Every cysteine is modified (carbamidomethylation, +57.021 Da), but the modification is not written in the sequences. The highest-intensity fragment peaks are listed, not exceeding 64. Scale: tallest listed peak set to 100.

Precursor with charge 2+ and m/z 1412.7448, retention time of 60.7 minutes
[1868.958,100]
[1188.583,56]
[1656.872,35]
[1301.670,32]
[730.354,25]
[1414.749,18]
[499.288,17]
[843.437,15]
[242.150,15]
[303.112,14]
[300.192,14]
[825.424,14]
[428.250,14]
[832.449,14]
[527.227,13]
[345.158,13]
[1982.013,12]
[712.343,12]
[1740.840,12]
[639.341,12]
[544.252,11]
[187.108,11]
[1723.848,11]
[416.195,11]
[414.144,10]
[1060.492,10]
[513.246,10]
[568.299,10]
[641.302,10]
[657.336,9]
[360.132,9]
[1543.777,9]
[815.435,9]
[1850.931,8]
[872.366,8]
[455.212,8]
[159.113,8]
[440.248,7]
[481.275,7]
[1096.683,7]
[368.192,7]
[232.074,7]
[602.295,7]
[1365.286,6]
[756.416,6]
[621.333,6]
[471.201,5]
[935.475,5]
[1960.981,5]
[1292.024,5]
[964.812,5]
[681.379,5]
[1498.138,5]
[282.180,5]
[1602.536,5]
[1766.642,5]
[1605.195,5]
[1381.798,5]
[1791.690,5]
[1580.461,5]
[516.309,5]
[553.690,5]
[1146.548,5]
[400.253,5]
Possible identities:
1) SVIQACALLPDLEILPSGDRTEIGEK: 99%
Modified residues: only the fixed ones
Chemical formula: C122H206N32O42S
Theoretical neutral mass: 2823.4688 Da
Precursor error: +2.2 ppm
Backbone bonds with an ion: 13 of 25
From protein: Multidrug resistance-associated protein 1 (ABCC1, P33527)
Location: 739-764
Protein's organism: Homo sapiens
Neutral mass: 2823.475 Da
Order taken from the database: S1-V2, C6-A7, P10-D11, P16-D19, R20-K26
What each peak is: 1868.958 = y(17), 1188.583 = y(11), 1656.872 = y(15), 1301.670 = y(12), 730.354 = b(7), 1414.749 = y(13), 499.288 = b(5), 843.437 = b(8), 242.150 = internal IQ, 303.112 = internal ACA, 300.192 = b(3), 825.424 = b(8)-H2O, 428.250 = b(4), 832.449 = y(7), 345.158 = internal CAL, 712.343 = b(7)-H2O, 187.108 = b(2), 416.195 = internal ACAL, 568.299 = internal PDLEI, 641.302 = b(6)-H2O, 360.132 = internal QAC, 1543.777 = y(14), 1850.931 = y(17)-H2O, 455.212 = internal PDLE, 159.113 = a(2), 481.275 = b(5)-H2O, 232.074 = internal AC, 681.379 = internal PDLEIL, 282.180 = b(3)-H2O, 400.253 = a(4)

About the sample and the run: organism=Homo sapiens. The sample: clinical group: histologically normal; time: fetal; material: testis; extract: basic reversed-phase peptide fractionation; method: basic reversed-phase fractionation, LTQ Orbitrap Elite; fraction: 22. The protease used was trypsin. The experiment used HCD for fragmentation.